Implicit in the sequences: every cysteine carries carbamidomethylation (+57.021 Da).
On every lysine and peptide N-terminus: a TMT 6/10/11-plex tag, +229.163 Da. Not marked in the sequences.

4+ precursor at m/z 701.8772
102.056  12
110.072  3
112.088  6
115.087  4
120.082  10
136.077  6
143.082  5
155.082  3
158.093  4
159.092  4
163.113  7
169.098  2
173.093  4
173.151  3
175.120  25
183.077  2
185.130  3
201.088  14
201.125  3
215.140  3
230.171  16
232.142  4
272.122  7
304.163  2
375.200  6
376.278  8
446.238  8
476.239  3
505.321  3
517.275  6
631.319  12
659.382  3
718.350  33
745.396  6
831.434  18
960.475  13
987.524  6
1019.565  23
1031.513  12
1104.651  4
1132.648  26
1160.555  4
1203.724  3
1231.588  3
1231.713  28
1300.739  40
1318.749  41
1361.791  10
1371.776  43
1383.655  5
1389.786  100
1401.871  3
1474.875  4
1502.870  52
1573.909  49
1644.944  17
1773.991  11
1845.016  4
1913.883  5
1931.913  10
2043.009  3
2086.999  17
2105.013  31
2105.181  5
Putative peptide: MN(deam)KGELVSAIAAEAELSNAAAER (99%)
Formula: C113[13C]8H204N30[15N]2O41S; Calculated monoisotopic mass: 2803.4792 Da; Intensity explained: 81%; Bonds covered: 19 of 22; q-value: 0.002; Protein's organism: Cupriavidus necator
Peak labels: y1 = 175.12 | y2 = 304.16 | y3 = 375.20 | y4 = 446.24 | y5 = 517.28 | y6 = 631.32 | y7 = 718.35 | y8 = 831.43 | y9 = 960.48 | y10 = 1031.51 | y11 = 1160.56 | y12 = 1231.59 | b2 = 476.24 | b5 = 1019.57 | b6 = 1132.65 | b7 = 1231.71 | b8 = 1318.75 | b9 = 1389.79 | b10 = 1502.87 | b11 = 1573.91 | b12 = 1644.94 | b13 = 1773.99 | b14 = 1845.02 | y1-NH3 = 158.09 | b8-H2O = 1300.74 | b9-H2O = 1371.78 | a6 = 1104.65 | a7 = 1203.72 | a9 = 1361.79 | a10 = 1474.88 | int AA-CO = 115.09 | int AA = 143.08 | int AE-CO = 173.09 | int AE-H2O = 183.08 | int AI = 185.13 | int AE = 201.09 | int LS = 201.13 | imm. E = 102.06 | imm. R-NH3 = 112.09 | intact tag = 230.17

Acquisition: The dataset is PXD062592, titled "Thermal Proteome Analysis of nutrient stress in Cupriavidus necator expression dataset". Species of origin: Cupriavidus necator H16. Conditions of this sample: strain: H16; material: cells. Proteolytic enzyme: trypsin. MS used: Q Exactive. Fragments with a clear isotope pattern were recalculated as singly charged ions.